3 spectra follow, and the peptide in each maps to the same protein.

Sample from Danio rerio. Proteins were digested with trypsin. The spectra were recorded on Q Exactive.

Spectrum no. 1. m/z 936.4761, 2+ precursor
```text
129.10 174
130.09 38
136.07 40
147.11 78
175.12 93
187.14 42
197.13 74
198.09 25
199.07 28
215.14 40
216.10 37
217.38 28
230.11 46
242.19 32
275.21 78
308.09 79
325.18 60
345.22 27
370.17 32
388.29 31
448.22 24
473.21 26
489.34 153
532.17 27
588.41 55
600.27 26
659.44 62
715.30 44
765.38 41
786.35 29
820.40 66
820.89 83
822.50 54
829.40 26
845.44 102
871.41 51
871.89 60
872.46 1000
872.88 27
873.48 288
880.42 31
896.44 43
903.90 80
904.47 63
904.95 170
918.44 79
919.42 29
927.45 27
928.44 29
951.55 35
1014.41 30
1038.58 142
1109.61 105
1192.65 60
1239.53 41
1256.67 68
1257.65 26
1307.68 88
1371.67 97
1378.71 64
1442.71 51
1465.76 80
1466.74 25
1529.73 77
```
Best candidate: LTQSADM[Oxidation]ASEYAVTLKK
Certainty: 99%
Peak labels: y1-H2O at 129.10, y1-NH3 at 130.09, immonium Y at 136.07, y1 at 147.11, a2 at 187.14, b2-H2O at 197.13, b2 at 215.14, y2 at 275.21, b3-H2O at 325.18, y3 at 388.29, y4 at 489.34, y5 at 588.41, y6 at 659.44, y14²⁺ at 765.38, y15-H2O²⁺ at 820.40, y15-NH3²⁺ at 820.89, y7 at 822.50, y15²⁺ at 829.40, precursor-CH4SO²⁺ at 904.47, y8 at 951.55, y9 at 1038.58, y10 at 1109.61, y11-CH4SO at 1192.65, y12-CH4SO at 1307.68, y12 at 1371.67, y13-CH4SO at 1378.71, y13 at 1442.71, y14 at 1529.73

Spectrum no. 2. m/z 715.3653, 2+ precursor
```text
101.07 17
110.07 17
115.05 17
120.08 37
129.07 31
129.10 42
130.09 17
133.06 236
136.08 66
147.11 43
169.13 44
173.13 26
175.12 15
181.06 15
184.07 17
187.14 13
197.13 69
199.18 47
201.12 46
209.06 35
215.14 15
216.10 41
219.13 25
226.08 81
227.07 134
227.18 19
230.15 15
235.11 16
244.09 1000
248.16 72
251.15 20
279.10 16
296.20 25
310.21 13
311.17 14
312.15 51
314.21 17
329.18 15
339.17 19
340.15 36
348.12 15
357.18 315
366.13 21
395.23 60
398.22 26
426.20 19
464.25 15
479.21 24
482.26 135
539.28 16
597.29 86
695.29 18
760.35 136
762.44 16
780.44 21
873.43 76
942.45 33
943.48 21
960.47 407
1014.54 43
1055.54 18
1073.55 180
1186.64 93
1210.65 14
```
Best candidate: DQLISLYDSFTK
Certainty: 99%
Peak labels: immonium Q at 101.07, immonium F at 120.08, y1-H2O at 129.10, y1-NH3 at 130.09, immonium Y at 136.08, y1 at 147.11, int IS-CO at 173.13, int LI-CO at 199.18, int IS at 201.12, a2 at 216.10, b2-H2O at 226.08, b2-NH3 at 227.07, int LI at 227.18, y2-H2O at 230.15, int SF at 235.11, b2 at 244.09, y2 at 248.16, int YD at 279.10, int LIS-H2O at 296.20, int LIS at 314.21, a3 at 329.18, b3-H2O at 339.17, b3-NH3 at 340.15, int YDS-H2O at 348.12, b3 at 357.18, int YDS at 366.13, y3 at 395.23, y4-H2O at 464.25, int SLYD at 479.21, y4 at 482.26, b5-H2O at 539.28, y5 at 597.29, y6 at 760.35, y7 at 873.43, y8-H2O at 942.45, y8 at 960.47, y9-H2O at 1055.54, y9 at 1073.55, y10 at 1186.64

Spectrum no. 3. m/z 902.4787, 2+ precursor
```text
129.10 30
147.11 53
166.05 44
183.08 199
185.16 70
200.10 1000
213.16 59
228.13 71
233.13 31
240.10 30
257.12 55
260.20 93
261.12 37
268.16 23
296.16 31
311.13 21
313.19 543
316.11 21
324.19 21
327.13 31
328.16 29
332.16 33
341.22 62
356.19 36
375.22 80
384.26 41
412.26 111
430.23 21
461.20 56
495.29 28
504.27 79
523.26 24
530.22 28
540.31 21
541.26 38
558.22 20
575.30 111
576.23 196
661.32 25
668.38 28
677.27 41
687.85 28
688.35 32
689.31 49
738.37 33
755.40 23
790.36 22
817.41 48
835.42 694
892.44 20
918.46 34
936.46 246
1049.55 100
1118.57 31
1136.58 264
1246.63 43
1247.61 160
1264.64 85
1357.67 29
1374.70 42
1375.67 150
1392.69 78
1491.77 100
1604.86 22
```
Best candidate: AQIVQQSLTPYAEDLK
Certainty: 99%
Peak labels: y1-H2O at 129.10, y1 at 147.11, b2-NH3 at 183.08, int IV-CO at 185.16, b2 at 200.10, int IV at 213.16, int VQ at 228.13, int PY-CO at 233.13, int QQ at 257.12, y2 at 260.20, int PY at 261.12, b3-NH3 at 296.16, b3 at 313.19, int AED at 316.11, int PYA at 332.16, int QIV at 341.22, int VQQ at 356.19, y3 at 375.22, a4 at 384.26, b4 at 412.26, int QSLT at 430.23, int PYAE at 461.20, y4 at 504.27, y5 at 575.30, int PYAED at 576.23, b6 at 668.38, y12-H2O²⁺ at 687.85, y12-H2O²⁺ isotope at 688.35, int PYAEDL at 689.31, y6 at 738.37, b7 at 755.40, y7-H2O at 817.41, y7 at 835.42, y8-H2O at 918.46, y8 at 936.46, y9 at 1049.55, y10-H2O at 1118.57, y10 at 1136.58, y11-H2O at 1246.63, y11-NH3 at 1247.61, y11 at 1264.64, y12-H2O at 1374.70, y12-NH3 at 1375.67, y12 at 1392.69, y13 at 1491.77, y14 at 1604.86

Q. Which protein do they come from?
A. Apolipoprotein A-IV (apoa4b.1, Q3B7G4).

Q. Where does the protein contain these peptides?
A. LTQSADMASEYAVTLKK (67-83), AQIVQQSLTPYAEDLK (215-230), DQLISLYDSFTK (242-253).

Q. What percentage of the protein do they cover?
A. Covered residues: 45/255 (18%).